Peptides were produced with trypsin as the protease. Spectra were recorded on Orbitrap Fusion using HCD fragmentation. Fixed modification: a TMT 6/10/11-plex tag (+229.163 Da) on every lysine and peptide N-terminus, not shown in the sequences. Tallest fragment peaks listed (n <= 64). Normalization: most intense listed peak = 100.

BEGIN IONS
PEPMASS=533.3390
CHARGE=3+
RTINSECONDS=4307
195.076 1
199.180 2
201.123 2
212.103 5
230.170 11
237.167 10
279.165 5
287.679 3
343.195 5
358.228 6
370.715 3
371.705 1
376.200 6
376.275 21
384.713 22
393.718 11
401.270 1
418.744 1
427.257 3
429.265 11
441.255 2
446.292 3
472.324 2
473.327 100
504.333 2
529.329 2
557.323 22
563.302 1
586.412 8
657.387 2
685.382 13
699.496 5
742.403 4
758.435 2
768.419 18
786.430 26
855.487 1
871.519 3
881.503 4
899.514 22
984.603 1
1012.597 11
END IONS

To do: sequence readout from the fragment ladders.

The precursor is at m/z 533.3390, its charge is 3+, and its neutral mass is 1596.995 Da.

The y ions, taken from the C-terminus, build up from water plus a proton (19.018):
y1 376.275: +357.257 = K(+229.16)
y2 473.327: +97.052 = P
y3 586.412: +113.085 = L/I
y4 699.496: +113.084 = L/I
Last y ion to MH+: 898.51 = residues not identified by this step

Take a proton (1.007) as the start and read the b series from the N-terminus:
b1 358.228: +357.221 = Q with the terminal +229.16
b2 429.265: +71.037 = A
b3 557.323: +128.058 = Q
b4 685.382: +128.059 = Q
b5 786.430: +101.048 = T
b6 899.514: +113.084 = L/I
b7 1012.597: +113.083 = L/I
Step from the last b ion to MH+ less water: 567.39 = residues not identified by this step

Peptide match QAQQTLLIPK; calc. mass 1596.997 Da. The masses do not tell L from I, so that choice is not read from the ladders.

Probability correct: 99%
Peak identities:
230.170  intact tag
237.167  y2++
343.195  int. QTL
358.228  b1
376.275  y1
401.270  a2
429.265  b2
473.327  y2
529.329  a3
557.323  b3
586.412  y3
657.387  a4
685.382  b4
699.496  y4
758.435  a5
768.419  b5-H2O
786.430  b5
871.519  a6
881.503  b6-H2O
899.514  b6
984.603  a7
1012.597  b7